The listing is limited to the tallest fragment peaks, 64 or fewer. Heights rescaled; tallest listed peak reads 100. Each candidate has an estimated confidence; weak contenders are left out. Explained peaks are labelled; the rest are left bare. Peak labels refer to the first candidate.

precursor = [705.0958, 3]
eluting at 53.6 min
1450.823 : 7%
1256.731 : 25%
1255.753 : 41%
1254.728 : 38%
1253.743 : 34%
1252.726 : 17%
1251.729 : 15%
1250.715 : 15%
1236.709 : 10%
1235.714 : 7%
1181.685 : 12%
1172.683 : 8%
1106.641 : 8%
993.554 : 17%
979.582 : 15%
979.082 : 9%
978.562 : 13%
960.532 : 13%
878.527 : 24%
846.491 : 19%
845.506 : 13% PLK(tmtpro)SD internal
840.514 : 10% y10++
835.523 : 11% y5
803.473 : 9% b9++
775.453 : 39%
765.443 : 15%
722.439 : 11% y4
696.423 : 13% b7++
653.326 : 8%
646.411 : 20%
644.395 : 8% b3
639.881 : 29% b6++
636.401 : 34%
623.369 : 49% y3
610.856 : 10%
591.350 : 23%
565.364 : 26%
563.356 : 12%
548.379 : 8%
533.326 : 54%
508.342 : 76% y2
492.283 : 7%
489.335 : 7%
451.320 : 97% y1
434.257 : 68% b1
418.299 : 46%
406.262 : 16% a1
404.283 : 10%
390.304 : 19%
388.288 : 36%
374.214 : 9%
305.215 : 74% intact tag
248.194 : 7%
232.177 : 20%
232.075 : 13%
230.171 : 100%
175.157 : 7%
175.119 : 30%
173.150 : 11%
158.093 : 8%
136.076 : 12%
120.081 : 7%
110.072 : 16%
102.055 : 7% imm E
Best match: (tmtpro)-EPLK(tmtpro)SDLVN(deam)GK(tmtpro), probability 99%
Molecular formula: C76[13C]21H164N16[15N]6O28
Calculated mass: 2112.2612 Da
Precursor mass error: +2.1 ppm
Precursor neutral mass: 2112.266 Da
Order not shown by the fragments: P2-L3, K4-D6

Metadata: Biological source: Arabidopsis thaliana. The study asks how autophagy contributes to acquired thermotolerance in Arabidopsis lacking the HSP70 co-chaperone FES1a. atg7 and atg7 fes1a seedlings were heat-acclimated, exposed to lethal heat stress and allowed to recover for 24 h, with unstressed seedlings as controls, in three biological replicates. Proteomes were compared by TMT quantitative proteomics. Experimental condition: material: seedlings; medium: MS solid medium. Proteins were digested with trypsin. Acquisition details: instrument Q Exactive HF, fragmentation HCD.